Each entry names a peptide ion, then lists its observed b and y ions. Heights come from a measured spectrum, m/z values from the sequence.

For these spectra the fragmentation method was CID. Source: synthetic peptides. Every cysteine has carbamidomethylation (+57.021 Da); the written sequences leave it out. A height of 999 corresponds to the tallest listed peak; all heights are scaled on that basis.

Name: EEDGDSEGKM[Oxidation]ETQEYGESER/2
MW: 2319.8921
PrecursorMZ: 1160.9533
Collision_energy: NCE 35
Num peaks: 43
374.119 3 b3
391.194 78 y3
520.236 24 y4
546.168 18 b5
577.258 179 y5
612.222 2 b11 2+
614.260 9 y10 2+
633.200 9 b6
662.746 2 b12 2+
740.321 321 y6
751.825 9 y12 2+
762.242 47 b7
780.336 135 y13 2+
819.264 14 b8
844.857 17 y14 2+
869.364 176 y7
872.828 2 b15 2+
888.373 874 y15 2+
901.339 6 b16 2+
945.887 29 y16 2+
947.359 63 b9
965.860 94 b17 2+
974.397 999 y17 2+
997.422 169 y8
1031.911 276 y18 2+
1073.897 1 b19 2+
1094.394 27 b10
1096.432 99 y19 2+
1098.470 295 y9
1223.437 37 b11
1227.512 194 y10
1324.484 19 b12
1374.548 281 y11
1452.543 17 b13
1502.643 34 y12
1559.664 206 y13
1581.586 53 b14
1688.707 26 y14
1744.649 30 b15
1775.739 46 y15
1801.671 7 b16
1890.766 4 y16
1930.713 24 b17

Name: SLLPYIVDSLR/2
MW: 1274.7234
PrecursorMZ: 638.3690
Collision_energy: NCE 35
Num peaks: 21
201.123 99 b2
288.203 9 y2
314.207 201 b3
375.235 26 y3
411.260 11 b4
433.243 1 y7 2+
481.769 870 y8 2+
490.262 63 y4
538.311 456 y9 2+
574.324 20 b5
589.330 70 y5
687.408 55 b6
702.414 36 y6
786.476 43 b7
865.478 21 y7
901.503 27 b8
962.531 999 y8
988.535 5 b9
1075.615 95 y9
1101.619 14 b10
1188.699 1 y10

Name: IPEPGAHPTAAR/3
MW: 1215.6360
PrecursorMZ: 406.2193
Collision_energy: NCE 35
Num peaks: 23
175.119 11 y1
211.144 90 b2
246.156 4 y2
258.150 257 y5 2+
317.193 33 y3
326.680 25 y6 2+
340.187 116 b3
351.682 114 b7 2+
390.709 104 y8 2+
400.208 410 b8 2+
418.241 39 y4
437.239 4 b4
439.236 999 y9 2+
450.732 5 b9 2+
486.251 2 b10 2+
503.757 250 y10 2+
515.294 115 y5
565.298 14 b6
652.353 10 y6
702.357 114 b7
723.390 1 y7
780.411 2 y8
877.464 36 y9

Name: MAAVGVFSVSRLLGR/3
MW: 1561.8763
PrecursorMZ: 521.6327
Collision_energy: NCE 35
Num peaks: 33
173.116 2 y3 2+
175.119 51 y1
203.085 77 b2
232.140 3 y2
274.122 111 b3
307.708 5 y5 2+
345.224 74 y3
351.224 4 y6 2+
373.190 69 b4
400.759 13 y7 2+
430.212 27 b5
444.275 23 y8 2+
458.309 14 y4
517.809 4 y9 2+
529.280 9 b6
553.295 6 b11 2+
567.343 62 y10 2+
595.854 753 y11 2+
609.837 4 b12 2+
614.410 3 y5
645.388 162 y12 2+
666.379 8 b13 2+
676.349 19 b7
680.907 999 y13 2+
694.890 5 b14 2+
701.442 2 y6
716.425 423 y14 2+
763.381 2 b8
800.510 2 y7
862.449 1 b9
887.542 1 y8
949.481 1 b10
1218.666 1 b12

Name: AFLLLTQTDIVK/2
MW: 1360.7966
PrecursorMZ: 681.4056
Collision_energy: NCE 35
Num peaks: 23
219.113 72 b2
246.181 92 y2
332.197 300 b3
359.265 58 y3
445.281 332 b4
459.269 3 y8 2+
474.292 304 y4
515.811 19 y9 2+
558.365 539 b5
572.353 251 y10 2+
575.340 250 y5
645.887 9 y11 2+
659.413 195 b6
703.398 290 y6
787.471 165 b7
804.446 999 y7
888.519 190 b8
917.530 667 y8
1003.546 91 b9
1030.614 293 y9
1116.630 215 b10
1143.698 74 y10
1215.698 258 b11

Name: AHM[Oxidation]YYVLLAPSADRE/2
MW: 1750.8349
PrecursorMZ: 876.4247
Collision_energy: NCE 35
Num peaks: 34
304.162 42 y2
356.139 50 b3
373.177 1 y7 2+
419.188 12 y3
486.261 1 y9 2+
490.226 11 y4
519.202 50 b4
577.258 19 y5
588.299 2 b10 2+
617.327 2 y11 2+
667.334 1 b12 2+
674.310 999 y6
682.265 121 b5
698.859 1 y12 2+
724.848 2 b13 2+
745.348 852 y7
772.377 12 y13 2+
781.334 250 b6
802.898 34 b14 2+
840.906 68 y14 2+
858.432 380 y8
894.418 216 b7
971.516 363 y9
1007.502 553 b8
1070.584 207 y10
1078.539 621 b9
1175.592 8 b10
1233.647 124 y11
1262.624 4 b11
1333.661 4 b12
1396.711 132 y12
1448.688 13 b13
1543.746 150 y13
1604.789 1 b14

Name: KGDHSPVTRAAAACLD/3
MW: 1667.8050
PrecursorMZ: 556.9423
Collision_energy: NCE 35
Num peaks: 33
186.124 3 b2
247.129 50 y2
301.151 3 b3
361.185 8 b7 2+
407.159 49 y3
424.208 5 y8 2+
438.210 6 b4
474.732 6 y9 2+
478.197 22 y4
489.759 29 b9 2+
524.266 11 y10 2+
525.242 15 b5
525.278 15 b10 2+
549.234 17 y5
560.797 3 b11 2+
572.793 3 y11 2+
596.315 80 b12 2+
616.309 2 y12 2+
620.271 1 y6
622.294 1 b6
631.834 185 b13 2+
684.838 4 y13 2+
691.308 7 y7
711.849 999 b14 2+
721.363 2 b7
742.352 6 y14 2+
768.391 404 b15 2+
770.862 21 y15 2+
822.410 1 b8
948.457 3 y9
978.512 1 b9
1047.525 1 y10
1120.586 1 b11